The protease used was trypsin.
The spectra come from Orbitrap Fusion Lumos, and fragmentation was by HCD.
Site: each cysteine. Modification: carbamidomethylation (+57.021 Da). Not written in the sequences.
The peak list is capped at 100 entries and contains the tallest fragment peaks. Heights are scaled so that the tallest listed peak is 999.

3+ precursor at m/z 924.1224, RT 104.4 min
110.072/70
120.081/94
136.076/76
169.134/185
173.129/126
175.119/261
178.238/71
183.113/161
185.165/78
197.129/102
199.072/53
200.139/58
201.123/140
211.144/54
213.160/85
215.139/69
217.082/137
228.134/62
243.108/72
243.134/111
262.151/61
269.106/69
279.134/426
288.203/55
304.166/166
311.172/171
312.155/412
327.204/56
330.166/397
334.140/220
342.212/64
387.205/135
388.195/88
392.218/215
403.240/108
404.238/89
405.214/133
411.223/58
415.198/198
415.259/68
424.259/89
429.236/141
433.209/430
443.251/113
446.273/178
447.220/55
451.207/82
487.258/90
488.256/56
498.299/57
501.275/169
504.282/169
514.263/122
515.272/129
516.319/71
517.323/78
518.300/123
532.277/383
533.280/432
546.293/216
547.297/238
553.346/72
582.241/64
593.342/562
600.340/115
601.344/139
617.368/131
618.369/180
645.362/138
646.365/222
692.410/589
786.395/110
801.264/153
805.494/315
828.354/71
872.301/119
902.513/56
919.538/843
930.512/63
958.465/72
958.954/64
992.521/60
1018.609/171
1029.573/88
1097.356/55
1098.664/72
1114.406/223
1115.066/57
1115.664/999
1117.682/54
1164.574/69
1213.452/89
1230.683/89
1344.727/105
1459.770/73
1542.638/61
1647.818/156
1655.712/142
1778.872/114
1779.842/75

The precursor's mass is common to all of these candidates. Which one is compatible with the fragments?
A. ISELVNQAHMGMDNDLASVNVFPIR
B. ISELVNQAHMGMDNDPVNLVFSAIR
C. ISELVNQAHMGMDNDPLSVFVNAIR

Option: B; peptide: ISELVNQAHMGMDNDPVNLVFSAIR. b and y ions matched: 16 for A, 22 for B and 17 for C.

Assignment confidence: almost certain, 99%
Fragment assignments: 110.072 (immonium H); 120.081 (immonium F); 169.134 (int PV-CO); 173.129 (a2); 175.119 (y1); 183.113 (b2-H2O); 185.165 (int LV-CO); 197.129 (int PV); 199.072 (int SE-H2O); 200.139 (int NL-CO); 201.123 (b2); 213.160 (int LV); 215.139 (int EL-CO); 217.082 (int SE); 228.134 (int NL); 243.108 (int NQ); 243.134 (int EL); 269.106 (int HM); 288.203 (y2); 311.172 (int PVN); 312.155 (b3-H2O); 327.204 (int LVN); 330.166 (b3); 342.212 (y3-NH3); 405.214 (int VFSA); 415.259 (a4); 424.259 (int PVNL); 429.236 (int SELV); 443.251 (b4); 446.273 (y4); 451.207 (int NQAH); 593.342 (y5); 692.410 (y6); 805.494 (y7); 828.354 (b15++); 902.513 (y8-NH3); 919.538 (y8); 958.465 (y17++); 992.521 (b9); 1018.609 (y9); 1115.664 (y10); 1164.574 (y21++); 1230.683 (y11); 1344.727 (y12); 1459.770 (y13); 1647.818 (y15); 1655.712 (b15); 1778.872 (y16)